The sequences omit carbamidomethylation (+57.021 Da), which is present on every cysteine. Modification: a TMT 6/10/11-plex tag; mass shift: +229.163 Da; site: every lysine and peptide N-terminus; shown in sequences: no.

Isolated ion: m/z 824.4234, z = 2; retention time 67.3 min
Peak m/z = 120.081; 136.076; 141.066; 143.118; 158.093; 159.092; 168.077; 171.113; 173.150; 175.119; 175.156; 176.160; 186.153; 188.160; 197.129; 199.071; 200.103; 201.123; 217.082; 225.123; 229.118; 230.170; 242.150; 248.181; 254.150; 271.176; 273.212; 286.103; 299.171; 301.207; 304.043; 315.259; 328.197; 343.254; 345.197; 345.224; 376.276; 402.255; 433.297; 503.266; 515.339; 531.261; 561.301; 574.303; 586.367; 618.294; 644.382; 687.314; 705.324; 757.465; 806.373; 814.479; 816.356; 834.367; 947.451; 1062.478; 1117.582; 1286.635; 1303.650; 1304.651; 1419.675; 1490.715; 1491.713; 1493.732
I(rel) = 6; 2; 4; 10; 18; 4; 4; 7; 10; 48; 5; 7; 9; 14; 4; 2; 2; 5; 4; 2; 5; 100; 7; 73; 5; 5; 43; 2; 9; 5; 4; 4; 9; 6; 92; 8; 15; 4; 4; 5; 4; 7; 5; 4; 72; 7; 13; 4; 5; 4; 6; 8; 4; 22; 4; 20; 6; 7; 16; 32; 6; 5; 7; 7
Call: N[Deamidated]GESSELDLQGIR (0.99)
Monoisotopic mass: 1646.8314 Da | Precursor mass error: +0.5 ppm | From protein: Protein canopy homolog 2 (Cnpy2, Q9QXT0) | Observed mass: 1646.832 Da | Residues the ladder does not order: G2-E3, L9-Q10, G11-I12
Peak assignments: tag ion at 230.170; b1 at 345.197; y5 at 586.367; y1 at 175.119; b6 at 834.367; b8 at 1062.478; y1-NH3 at 158.093; y12 at 1303.650; int GI-CO at 143.118; int LQG at 299.171; y3-NH3 at 328.197; y7 at 814.479; y3 at 345.224; b3 at 531.261; b4 at 618.294; int LQ at 242.150; int GI at 171.113; a6 at 806.373; y10 at 1117.582; int LD-CO at 201.123; int LD at 229.118; a3 at 503.266; y2-NH3 at 271.176; b5 at 705.324; int ES at 217.082; b7 at 947.451; b5-H2O at 687.314; b6-H2O at 816.356; int ES-H2O at 199.071

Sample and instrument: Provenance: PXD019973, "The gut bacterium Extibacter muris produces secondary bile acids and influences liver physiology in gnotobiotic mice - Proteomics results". The material is from Mus musculus. Sample details: material: liver. The proteins had been digested by trypsin. Measurements were performed with Q Exactive HF as the instrument.